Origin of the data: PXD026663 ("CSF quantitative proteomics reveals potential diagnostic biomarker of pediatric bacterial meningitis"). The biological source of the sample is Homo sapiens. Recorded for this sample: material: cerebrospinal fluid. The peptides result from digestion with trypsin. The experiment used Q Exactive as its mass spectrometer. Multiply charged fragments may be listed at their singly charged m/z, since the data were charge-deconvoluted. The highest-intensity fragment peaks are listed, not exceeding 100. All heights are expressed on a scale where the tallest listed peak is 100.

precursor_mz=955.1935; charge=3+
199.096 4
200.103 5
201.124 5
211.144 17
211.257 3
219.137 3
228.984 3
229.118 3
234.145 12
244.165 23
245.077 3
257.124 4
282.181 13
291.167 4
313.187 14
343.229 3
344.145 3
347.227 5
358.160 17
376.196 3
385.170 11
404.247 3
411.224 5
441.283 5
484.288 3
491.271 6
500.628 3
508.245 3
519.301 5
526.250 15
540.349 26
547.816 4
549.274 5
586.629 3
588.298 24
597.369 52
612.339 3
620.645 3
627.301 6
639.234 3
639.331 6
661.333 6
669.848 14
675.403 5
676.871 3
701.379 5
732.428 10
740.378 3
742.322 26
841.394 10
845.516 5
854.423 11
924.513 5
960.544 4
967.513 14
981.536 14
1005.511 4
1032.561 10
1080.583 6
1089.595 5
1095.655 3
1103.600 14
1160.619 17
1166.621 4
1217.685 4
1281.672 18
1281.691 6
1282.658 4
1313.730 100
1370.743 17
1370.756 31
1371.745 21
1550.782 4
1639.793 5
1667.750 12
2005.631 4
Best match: LAQKVPTAD[+57.0215]LEDVLPLAEDITNILSK
Reliability: 0.50
Observed mass: 2862.559 Da
Peak annotations: y2 (234.145) | internal PLA (282.181) | b3 (313.187) | internal EDV (344.145) | y3 (347.227) | internal LED (358.160) | internal PLAE (411.224) | b4 (441.283) | b9^2+ (491.271) | internal PLAED (526.250) | b5 (540.349) | b10^2+ (547.816) | b11^2+ (612.339) | internal PLAEDI (639.331) | b12-NH3^2+ (661.333) | b12^2+ (669.848) | y6 (675.403) | b9 (981.536) | y9 (1032.561) | y10 (1103.600) | y12 (1313.730)